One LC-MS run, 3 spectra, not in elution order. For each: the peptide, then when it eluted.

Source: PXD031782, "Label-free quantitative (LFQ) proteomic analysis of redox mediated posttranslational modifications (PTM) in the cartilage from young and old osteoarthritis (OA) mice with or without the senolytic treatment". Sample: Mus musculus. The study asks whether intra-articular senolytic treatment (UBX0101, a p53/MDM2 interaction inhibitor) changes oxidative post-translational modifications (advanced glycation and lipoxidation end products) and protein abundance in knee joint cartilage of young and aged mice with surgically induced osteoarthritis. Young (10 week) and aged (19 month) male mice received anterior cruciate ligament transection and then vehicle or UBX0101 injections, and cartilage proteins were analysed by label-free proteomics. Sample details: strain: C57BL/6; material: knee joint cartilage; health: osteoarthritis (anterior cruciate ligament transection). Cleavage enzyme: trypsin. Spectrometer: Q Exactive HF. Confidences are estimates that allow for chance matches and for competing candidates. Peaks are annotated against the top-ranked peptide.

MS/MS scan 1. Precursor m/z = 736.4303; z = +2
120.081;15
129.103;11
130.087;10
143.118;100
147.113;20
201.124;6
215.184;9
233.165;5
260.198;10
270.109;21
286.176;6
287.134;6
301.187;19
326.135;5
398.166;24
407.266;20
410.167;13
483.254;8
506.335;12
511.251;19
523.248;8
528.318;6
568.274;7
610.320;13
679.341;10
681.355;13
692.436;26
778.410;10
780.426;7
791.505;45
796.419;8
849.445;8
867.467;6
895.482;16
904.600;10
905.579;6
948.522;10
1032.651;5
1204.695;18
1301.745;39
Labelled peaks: y(1) (147.113), y(2) (260.198), y(3) (407.266), y(4) (506.335), y(6) (692.436), y(7) (791.505), y(9) (1032.651), y(11) (1204.695), y(12) (1301.745), b(5) (568.274), b(6) (681.355), b(7) (780.426), b(8) (867.467), y(1)-H2O (129.103), y(1)-NH3 (130.087), b(8)-H2O (849.445), b(9)-H2O (948.522), a(1) (143.118), int PGD (270.109), int VSV (286.176), int PGDQ (398.166), int PGDQI (511.251), int PGDQIV (610.320), Imm-F (120.081)
Leading candidate: [Carbamidomethyl]-IPGDQIVSVVFIK
Assignment confidence: 0.90
Retention time: 49.9 min

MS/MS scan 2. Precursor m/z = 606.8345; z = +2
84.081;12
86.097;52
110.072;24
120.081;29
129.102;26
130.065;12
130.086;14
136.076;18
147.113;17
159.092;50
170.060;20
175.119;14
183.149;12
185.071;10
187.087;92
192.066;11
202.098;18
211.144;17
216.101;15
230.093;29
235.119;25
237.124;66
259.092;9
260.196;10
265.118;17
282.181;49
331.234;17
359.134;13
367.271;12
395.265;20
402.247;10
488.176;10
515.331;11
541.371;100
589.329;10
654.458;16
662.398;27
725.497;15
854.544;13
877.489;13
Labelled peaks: y(1) (147.113), y(2) (260.196), y(3) (331.234), y(5) (541.371), y(6) (654.458), y(7) (725.497), y(8) (854.544), b(1) (230.093), b(2) (359.134), b(3) (488.176), y(1)-H2O (129.102), y(1)-NH3 (130.086), a(1) (202.098), int AIP (282.181), int AIPL (395.265), Imm-K-NH3 (84.081), Imm-L/I (86.097), Imm-W (159.092)
Leading candidate: [Carbamyl]-WEEAIPLALK
Assignment confidence: 0.85
Also possible: something else (confidence 0.15)
Retention time: 56.7 min

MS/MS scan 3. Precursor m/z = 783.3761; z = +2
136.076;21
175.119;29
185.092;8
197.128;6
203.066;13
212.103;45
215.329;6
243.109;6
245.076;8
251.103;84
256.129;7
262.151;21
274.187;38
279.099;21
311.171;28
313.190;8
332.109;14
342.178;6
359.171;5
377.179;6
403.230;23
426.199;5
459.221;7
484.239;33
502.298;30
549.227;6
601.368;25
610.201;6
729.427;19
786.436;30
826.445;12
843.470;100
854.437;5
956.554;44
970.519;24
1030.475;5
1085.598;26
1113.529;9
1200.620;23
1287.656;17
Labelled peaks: y(1) (175.119), y(2) (274.187), y(3) (403.230), y(4) (502.298), y(5) (601.368), y(6) (729.427), y(7) (843.470), y(8) (956.554), y(9) (1085.598), y(10) (1200.620), y(11) (1287.656), b(2) (279.099), b(5) (610.201), y(7)-NH3 (826.445), a(2) (251.103), int SD (203.066), int NQ (243.109), int DE (245.076), int SDE (332.109), int NQV (342.178), Imm-Y (136.076)
Leading candidate: DYSDEINQVVEVR
Assignment confidence: 0.99
Retention time: 38.8 min